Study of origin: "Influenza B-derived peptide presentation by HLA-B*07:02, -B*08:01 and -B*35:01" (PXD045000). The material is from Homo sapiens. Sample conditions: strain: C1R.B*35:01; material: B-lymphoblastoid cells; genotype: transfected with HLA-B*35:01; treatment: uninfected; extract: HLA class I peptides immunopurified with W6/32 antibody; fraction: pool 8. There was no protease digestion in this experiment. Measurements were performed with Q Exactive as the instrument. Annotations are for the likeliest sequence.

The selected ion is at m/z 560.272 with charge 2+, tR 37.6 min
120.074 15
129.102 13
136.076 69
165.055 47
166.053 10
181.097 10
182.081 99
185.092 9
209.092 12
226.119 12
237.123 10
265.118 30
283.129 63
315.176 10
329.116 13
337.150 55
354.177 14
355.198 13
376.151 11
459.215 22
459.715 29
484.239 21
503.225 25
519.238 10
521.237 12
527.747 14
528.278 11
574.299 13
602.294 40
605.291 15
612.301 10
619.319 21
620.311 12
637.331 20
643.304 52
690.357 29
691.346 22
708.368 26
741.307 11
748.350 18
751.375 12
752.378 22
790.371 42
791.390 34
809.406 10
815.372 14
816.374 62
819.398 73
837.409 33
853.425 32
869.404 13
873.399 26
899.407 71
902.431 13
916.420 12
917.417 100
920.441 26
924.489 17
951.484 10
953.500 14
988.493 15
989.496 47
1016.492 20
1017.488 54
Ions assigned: 182.081: y1; 283.129: y2; 226.119: b2; 354.177: b3; 637.331: b6; 708.368: b7; 837.409: b8; 265.118: y2-H2O; 748.350: y7-H2O; 209.092: b2-NH3; 337.150: b3-NH3; 521.237: b5-NH3; 619.319: b6-H2O; 690.357: b7-H2O; 691.346: b7-NH3; 819.398: b8-H2O; 920.441: b9-H2O; 355.198: internal PSVA; 484.239: internal PSVAE; 136.076: imm(Y)
ID: QPQPSVAETY
Conf.: 99%
Other candidates: none
Modified residues: none; Molecular formula: C49H74N12O18; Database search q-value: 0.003; Protein's organism: Homo sapiens; Observed mass: 1118.529 Da